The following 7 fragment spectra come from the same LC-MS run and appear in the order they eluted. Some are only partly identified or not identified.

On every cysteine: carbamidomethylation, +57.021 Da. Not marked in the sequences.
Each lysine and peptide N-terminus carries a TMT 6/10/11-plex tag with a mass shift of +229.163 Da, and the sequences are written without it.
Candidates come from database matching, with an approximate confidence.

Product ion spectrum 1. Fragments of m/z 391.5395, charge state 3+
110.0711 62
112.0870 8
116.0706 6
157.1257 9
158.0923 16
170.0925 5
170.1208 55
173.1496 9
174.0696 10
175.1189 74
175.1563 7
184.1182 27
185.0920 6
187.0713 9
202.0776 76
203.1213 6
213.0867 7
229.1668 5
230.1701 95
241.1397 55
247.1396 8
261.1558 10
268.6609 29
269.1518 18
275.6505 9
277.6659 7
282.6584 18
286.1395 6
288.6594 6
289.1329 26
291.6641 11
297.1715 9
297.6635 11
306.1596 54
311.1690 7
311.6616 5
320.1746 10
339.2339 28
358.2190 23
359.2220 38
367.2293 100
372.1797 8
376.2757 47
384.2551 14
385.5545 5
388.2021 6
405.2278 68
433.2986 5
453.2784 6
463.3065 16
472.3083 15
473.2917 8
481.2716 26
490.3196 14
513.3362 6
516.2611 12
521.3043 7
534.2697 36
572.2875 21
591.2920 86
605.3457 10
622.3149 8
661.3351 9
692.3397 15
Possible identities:
1. HNTGEVMR (high, 99%)
Modifications: only the fixed ones; Monoisotopic mass: 1171.5971 Da; Backbone bonds with an ion: 7 of 7; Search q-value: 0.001
Marked peaks:
110.0711 62 Imm-H
112.0870 8 Imm-R-NH3
116.0706 6 unknown
157.1257 9 unknown
158.0923 16 y(1)-NH3
170.0925 5 unknown
170.1208 55 unknown
173.1496 9 unknown
174.0696 10 unknown
175.1189 74 y(1)
175.1563 7 unknown
184.1182 27 b(1)^2+
185.0920 6 unknown
187.0713 9 int. GE
202.0776 76 unknown
203.1213 6 unknown
213.0867 7 unknown
229.1668 5 unknown
230.1701 95 cleaved tag
241.1397 55 b(2)^2+
247.1396 8 unknown
261.1558 10 unknown
268.6609 29 unknown
269.1518 18 unknown
275.6505 9 unknown
277.6659 7 unknown
282.6584 18 b(3)-H2O^2+
286.1395 6 int. GEV
288.6594 6 unknown
289.1329 26 y(2)-NH3
291.6641 11 b(3)^2+
297.1715 9 unknown
297.6635 11 unknown
306.1596 54 y(2)
311.1690 7 b(4)-H2O^2+
311.6616 5 b(4)-NH3^2+
320.1746 10 b(4)^2+
339.2339 28 a(1)
358.2190 23 unknown
359.2220 38 unknown
367.2293 100 b(1)
372.1797 8 unknown
376.2757 47 unknown
384.2551 14 unknown
385.5545 5 unknown
388.2021 6 y(3)-NH3
405.2278 68 y(3)
433.2986 5 unknown
453.2784 6 a(2)
463.3065 16 unknown
472.3083 15 unknown
473.2917 8 unknown
481.2716 26 b(2)
490.3196 14 unknown
513.3362 6 unknown
516.2611 12 y(4)-H2O
521.3043 7 unknown
534.2697 36 y(4)
572.2875 21 unknown
591.2920 86 y(5)
605.3457 10 unknown
622.3149 8 b(4)-NH3
661.3351 9 unknown
692.3397 15 y(6)

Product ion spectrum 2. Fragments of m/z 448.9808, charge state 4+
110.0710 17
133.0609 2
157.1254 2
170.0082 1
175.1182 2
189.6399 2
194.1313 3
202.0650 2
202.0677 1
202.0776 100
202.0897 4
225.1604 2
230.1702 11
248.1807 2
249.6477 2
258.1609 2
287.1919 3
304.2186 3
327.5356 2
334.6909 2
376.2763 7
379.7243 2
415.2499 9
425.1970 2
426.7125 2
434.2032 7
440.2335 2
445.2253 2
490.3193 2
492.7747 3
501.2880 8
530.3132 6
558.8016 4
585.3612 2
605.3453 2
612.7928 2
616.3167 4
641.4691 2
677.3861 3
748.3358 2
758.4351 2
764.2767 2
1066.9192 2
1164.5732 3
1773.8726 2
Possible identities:
1. GQM(ox)DDSRPGNNK (high, 99%)
Modifications: oxidation on M3; Monoisotopic mass: 1791.8939 Da; Backbone bonds with an ion: 8 of 11; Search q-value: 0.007
Marked peaks:
110.0710 17 unknown
133.0609 2 unknown
157.1254 2 unknown
170.0082 1 unknown
175.1182 2 unknown
189.6399 2 unknown
194.1313 3 unknown
202.0650 2 unknown
202.0677 1 unknown
202.0776 100 unknown
202.0897 4 unknown
225.1604 2 unknown
230.1702 11 cleaved tag
248.1807 2 unknown
249.6477 2 unknown
258.1609 2 unknown
287.1919 3 b(1)
304.2186 3 unknown
327.5356 2 unknown
334.6909 2 unknown
376.2763 7 y(1)
379.7243 2 y(5)^2+
415.2499 9 b(2)
425.1970 2 unknown
426.7125 2 unknown
434.2032 7 unknown
440.2335 2 unknown
445.2253 2 unknown
490.3193 2 y(2)
492.7747 3 y(7)-NH3^2+
501.2880 8 y(7)^2+
530.3132 6 unknown
558.8016 4 y(8)^2+
585.3612 2 unknown
605.3453 2 unknown
612.7928 2 unknown
616.3167 4 y(9)^2+
641.4691 2 unknown
677.3861 3 unknown
748.3358 2 unknown
758.4351 2 y(5)
764.2767 2 unknown
1066.9192 2 unknown
1164.5732 3 unknown
1773.8726 2 unknown

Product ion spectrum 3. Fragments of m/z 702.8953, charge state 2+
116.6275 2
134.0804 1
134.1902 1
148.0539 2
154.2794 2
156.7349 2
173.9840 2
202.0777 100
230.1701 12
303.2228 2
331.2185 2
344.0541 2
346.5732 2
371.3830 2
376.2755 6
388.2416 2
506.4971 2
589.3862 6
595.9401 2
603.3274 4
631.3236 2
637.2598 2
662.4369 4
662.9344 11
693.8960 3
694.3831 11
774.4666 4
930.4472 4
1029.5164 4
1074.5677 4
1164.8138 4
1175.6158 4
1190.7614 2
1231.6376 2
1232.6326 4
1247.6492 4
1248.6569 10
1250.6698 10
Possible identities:
1. TGNEANNVK (high, 98%)
Modifications: only the fixed ones; Monoisotopic mass: 1403.7774 Da; Backbone bonds with an ion: 6 of 8; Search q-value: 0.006
Marked peaks:
116.6275 2 unknown
134.0804 1 unknown
134.1902 1 unknown
148.0539 2 unknown
154.2794 2 unknown
156.7349 2 unknown
173.9840 2 unknown
202.0777 100 unknown
230.1701 12 cleaved tag
303.2228 2 a(1)
331.2185 2 b(1)
344.0541 2 unknown
346.5732 2 unknown
371.3830 2 unknown
376.2755 6 y(1)
388.2416 2 b(2)
506.4971 2 unknown
589.3862 6 y(3)
595.9401 2 unknown
603.3274 4 a(4)
631.3236 2 b(4)
637.2598 2 unknown
662.4369 4 unknown
662.9344 11 unknown
693.8960 3 precursor-H2O^2+
694.3831 11 precursor-NH3^2+
774.4666 4 y(5)
930.4472 4 b(7)
1029.5164 4 b(8)
1074.5677 4 y(8)
1164.8138 4 unknown
1175.6158 4 unknown
1190.7614 2 unknown
1231.6376 2 unknown
1232.6326 4 unknown
1247.6492 4 unknown
1248.6569 10 unknown
1250.6698 10 unknown

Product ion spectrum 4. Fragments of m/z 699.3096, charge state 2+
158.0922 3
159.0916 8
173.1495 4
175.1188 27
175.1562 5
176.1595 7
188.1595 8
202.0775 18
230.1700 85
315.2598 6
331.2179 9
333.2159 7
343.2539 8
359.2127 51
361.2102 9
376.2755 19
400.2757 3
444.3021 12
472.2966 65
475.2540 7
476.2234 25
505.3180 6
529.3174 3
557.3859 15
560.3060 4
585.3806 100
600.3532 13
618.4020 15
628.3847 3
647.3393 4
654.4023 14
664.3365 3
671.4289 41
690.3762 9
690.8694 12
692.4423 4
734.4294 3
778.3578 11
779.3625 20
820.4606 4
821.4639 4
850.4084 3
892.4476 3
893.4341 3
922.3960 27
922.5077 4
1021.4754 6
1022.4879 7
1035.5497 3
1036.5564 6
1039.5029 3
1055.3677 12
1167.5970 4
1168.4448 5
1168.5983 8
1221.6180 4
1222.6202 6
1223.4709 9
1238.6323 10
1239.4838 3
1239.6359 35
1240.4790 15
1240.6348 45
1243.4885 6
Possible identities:
1. LGCSCDWDR (fairly high, 90%)
Modifications: only the fixed ones; Monoisotopic mass: 1396.6067 Da; Backbone bonds with an ion: 6 of 8; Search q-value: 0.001
Marked peaks:
158.0922 3 y(1)-NH3
159.0916 8 Imm-W
173.1495 4 unknown
175.1188 27 y(1)
175.1562 5 unknown
176.1595 7 unknown
188.1595 8 unknown
202.0775 18 unknown
230.1700 85 cleaved tag
315.2598 6 a(1)
331.2179 9 unknown
333.2159 7 unknown
343.2539 8 b(1)
359.2127 51 unknown
361.2102 9 unknown
376.2755 19 unknown
400.2757 3 b(2)
444.3021 12 unknown
472.2966 65 unknown
475.2540 7 unknown
476.2234 25 y(3)
505.3180 6 unknown
529.3174 3 unknown
557.3859 15 unknown
560.3060 4 b(3)
585.3806 100 unknown
600.3532 13 unknown
618.4020 15 unknown
628.3847 3 unknown
647.3393 4 b(4)
654.4023 14 unknown
664.3365 3 unknown
671.4289 41 unknown
690.3762 9 unknown
690.8694 12 unknown
692.4423 4 unknown
734.4294 3 unknown
778.3578 11 unknown
779.3625 20 unknown
820.4606 4 unknown
821.4639 4 unknown
850.4084 3 unknown
892.4476 3 unknown
893.4341 3 unknown
922.3960 27 b(6)
922.5077 4 unknown
1021.4754 6 unknown
1022.4879 7 unknown
1035.5497 3 unknown
1036.5564 6 unknown
1039.5029 3 unknown
1055.3677 12 y(8)
1167.5970 4 unknown
1168.4448 5 unknown
1168.5983 8 unknown
1221.6180 4 unknown
1222.6202 6 unknown
1223.4709 9 unknown
1238.6323 10 unknown
1239.4838 3 unknown
1239.6359 35 unknown
1240.4790 15 unknown
1240.6348 45 unknown
1243.4885 6 unknown

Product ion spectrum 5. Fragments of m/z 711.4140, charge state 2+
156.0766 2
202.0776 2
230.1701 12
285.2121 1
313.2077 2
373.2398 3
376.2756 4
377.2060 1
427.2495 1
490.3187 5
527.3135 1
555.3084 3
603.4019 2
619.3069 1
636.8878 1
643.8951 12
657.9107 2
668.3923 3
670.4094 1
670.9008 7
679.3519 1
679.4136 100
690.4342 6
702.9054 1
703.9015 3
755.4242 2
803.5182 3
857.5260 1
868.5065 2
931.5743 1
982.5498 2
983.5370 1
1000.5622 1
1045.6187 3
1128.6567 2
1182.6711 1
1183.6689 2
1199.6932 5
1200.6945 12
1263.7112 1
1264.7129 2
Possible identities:
1. M(ox)NQLSINK (fairly high, 90%)
Modifications: oxidation on M1; Monoisotopic mass: 1420.8114 Da; Backbone bonds with an ion: 7 of 7; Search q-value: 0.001
Marked peaks:
156.0766 2 unknown
202.0776 2 unknown
230.1701 12 cleaved tag
285.2121 1 unknown
313.2077 2 unknown
373.2398 3 unknown
376.2756 4 y(1)
377.2060 1 b(1)
427.2495 1 b(2)-CH4SO
490.3187 5 y(2)
527.3135 1 unknown
555.3084 3 b(3)-CH4SO
603.4019 2 y(3)
619.3069 1 b(3)
636.8878 1 unknown
643.8951 12 unknown
657.9107 2 unknown
668.3923 3 b(4)-CH4SO
670.4094 1 unknown
670.9008 7 unknown
679.3519 1 unknown
679.4136 100 precursor-CH4SO^2+
690.4342 6 y(4)
702.9054 1 precursor-NH3^2+
703.9015 3 unknown
755.4242 2 b(5)-CH4SO
803.5182 3 y(5)
857.5260 1 unknown
868.5065 2 b(6)-CH4SO
931.5743 1 y(6)
982.5498 2 b(7)-CH4SO
983.5370 1 unknown
1000.5622 1 unknown
1045.6187 3 y(7)
1128.6567 2 unknown
1182.6711 1 unknown
1183.6689 2 unknown
1199.6932 5 unknown
1200.6945 12 unknown
1263.7112 1 unknown
1264.7129 2 unknown

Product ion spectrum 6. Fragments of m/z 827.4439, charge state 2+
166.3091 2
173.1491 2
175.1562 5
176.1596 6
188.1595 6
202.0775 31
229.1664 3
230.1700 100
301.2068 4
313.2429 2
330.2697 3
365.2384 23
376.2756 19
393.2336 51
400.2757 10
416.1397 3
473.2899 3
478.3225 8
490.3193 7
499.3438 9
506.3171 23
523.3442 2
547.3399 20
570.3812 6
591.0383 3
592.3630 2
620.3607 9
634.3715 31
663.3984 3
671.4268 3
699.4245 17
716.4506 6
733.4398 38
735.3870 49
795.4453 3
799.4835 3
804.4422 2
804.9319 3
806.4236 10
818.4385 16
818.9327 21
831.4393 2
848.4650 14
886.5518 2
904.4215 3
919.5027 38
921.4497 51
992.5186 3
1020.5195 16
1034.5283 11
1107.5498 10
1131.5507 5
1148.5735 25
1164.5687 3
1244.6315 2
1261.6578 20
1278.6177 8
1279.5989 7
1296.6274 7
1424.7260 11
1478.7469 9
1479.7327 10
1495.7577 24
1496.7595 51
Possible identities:
1. YINDADVSGNK (medium, 65%)
2. YLNDADVSGNK (very low, 35%)
These differ only by I and L, which have the same mass.
Marked peaks for the first candidate:
166.3091 2 unknown
173.1491 2 unknown
175.1562 5 unknown
176.1596 6 unknown
188.1595 6 unknown
202.0775 31 unknown
229.1664 3 unknown
230.1700 100 cleaved tag
301.2068 4 unknown
313.2429 2 unknown
330.2697 3 unknown
365.2384 23 a(1)
376.2756 19 y(1)
393.2336 51 b(1)
400.2757 10 unknown
416.1397 3 int. NDAD
473.2899 3 y(2)-NH3
478.3225 8 a(2)
490.3193 7 y(2)
499.3438 9 unknown
506.3171 23 b(2)
523.3442 2 unknown
547.3399 20 y(3)
570.3812 6 unknown
591.0383 3 unknown
592.3630 2 a(3)
620.3607 9 b(3)
634.3715 31 y(4)
663.3984 3 unknown
671.4268 3 unknown
699.4245 17 unknown
716.4506 6 unknown
733.4398 38 y(5)
735.3870 49 b(4)
795.4453 3 unknown
799.4835 3 unknown
804.4422 2 unknown
804.9319 3 unknown
806.4236 10 b(5)
818.4385 16 precursor-H2O^2+
818.9327 21 precursor-NH3^2+
831.4393 2 y(6)-NH3
848.4650 14 y(6)
886.5518 2 unknown
904.4215 3 b(6)-NH3
919.5027 38 y(7)
921.4497 51 b(6)
992.5186 3 a(7)
1020.5195 16 b(7)
1034.5283 11 y(8)
1107.5498 10 b(8)
1131.5507 5 y(9)-NH3
1148.5735 25 y(9)
1164.5687 3 b(9)
1244.6315 2 y(10)-NH3
1261.6578 20 y(10)
1278.6177 8 b(10)
1279.5989 7 unknown
1296.6274 7 unknown
1424.7260 11 unknown
1478.7469 9 unknown
1479.7327 10 unknown
1495.7577 24 unknown
1496.7595 51 unknown

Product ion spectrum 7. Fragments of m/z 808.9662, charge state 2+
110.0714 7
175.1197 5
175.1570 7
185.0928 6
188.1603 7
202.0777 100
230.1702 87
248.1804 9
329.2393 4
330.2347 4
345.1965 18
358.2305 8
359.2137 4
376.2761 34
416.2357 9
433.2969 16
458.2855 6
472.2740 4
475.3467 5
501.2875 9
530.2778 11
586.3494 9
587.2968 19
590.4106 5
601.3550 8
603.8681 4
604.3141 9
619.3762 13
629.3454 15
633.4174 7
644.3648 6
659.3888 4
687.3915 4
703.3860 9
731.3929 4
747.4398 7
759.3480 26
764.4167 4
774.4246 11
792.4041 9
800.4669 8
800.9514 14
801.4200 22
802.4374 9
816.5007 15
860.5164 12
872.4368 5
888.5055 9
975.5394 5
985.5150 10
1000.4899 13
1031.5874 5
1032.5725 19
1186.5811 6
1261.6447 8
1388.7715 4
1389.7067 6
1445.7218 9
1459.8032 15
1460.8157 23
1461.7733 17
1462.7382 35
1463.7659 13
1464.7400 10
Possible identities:
1. DIQTNPETLK (high, 98%)
Modifications: only the fixed ones; Monoisotopic mass: 1615.9187 Da; Backbone bonds with an ion: 7 of 9; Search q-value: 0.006
Marked peaks:
110.0714 7 unknown
175.1197 5 unknown
175.1570 7 unknown
185.0928 6 unknown
188.1603 7 unknown
202.0777 100 unknown
230.1702 87 cleaved tag
248.1804 9 unknown
329.2393 4 unknown
330.2347 4 unknown
345.1965 18 b(1)
358.2305 8 unknown
359.2137 4 unknown
376.2761 34 y(1)
416.2357 9 unknown
433.2969 16 unknown
458.2855 6 b(2)
472.2740 4 unknown
475.3467 5 unknown
501.2875 9 unknown
530.2778 11 unknown
586.3494 9 b(3)
587.2968 19 unknown
590.4106 5 y(3)
601.3550 8 unknown
603.8681 4 unknown
604.3141 9 unknown
619.3762 13 unknown
629.3454 15 unknown
633.4174 7 unknown
644.3648 6 unknown
659.3888 4 a(4)
687.3915 4 b(4)
703.3860 9 unknown
731.3929 4 unknown
747.4398 7 unknown
759.3480 26 unknown
764.4167 4 unknown
774.4246 11 unknown
792.4041 9 unknown
800.4669 8 precursor-NH3^2+
800.9514 14 unknown
801.4200 22 b(5)
802.4374 9 unknown
816.5007 15 y(5)
860.5164 12 unknown
872.4368 5 unknown
888.5055 9 unknown
975.5394 5 unknown
985.5150 10 unknown
1000.4899 13 unknown
1031.5874 5 y(7)
1032.5725 19 unknown
1186.5811 6 unknown
1261.6447 8 unknown
1388.7715 4 unknown
1389.7067 6 unknown
1445.7218 9 unknown
1459.8032 15 unknown
1460.8157 23 unknown
1461.7733 17 unknown
1462.7382 35 unknown
1463.7659 13 unknown
1464.7400 10 unknown

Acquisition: The sample derives from Chryseobacterium sp. P567. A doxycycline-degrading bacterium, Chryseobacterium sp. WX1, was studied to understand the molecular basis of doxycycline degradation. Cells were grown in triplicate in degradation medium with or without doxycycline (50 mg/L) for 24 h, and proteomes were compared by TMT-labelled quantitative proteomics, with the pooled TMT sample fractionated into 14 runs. Digested with trypsin. For these measurements the instrument was Orbitrap Exploris 480 and fragmentation was done by HCD.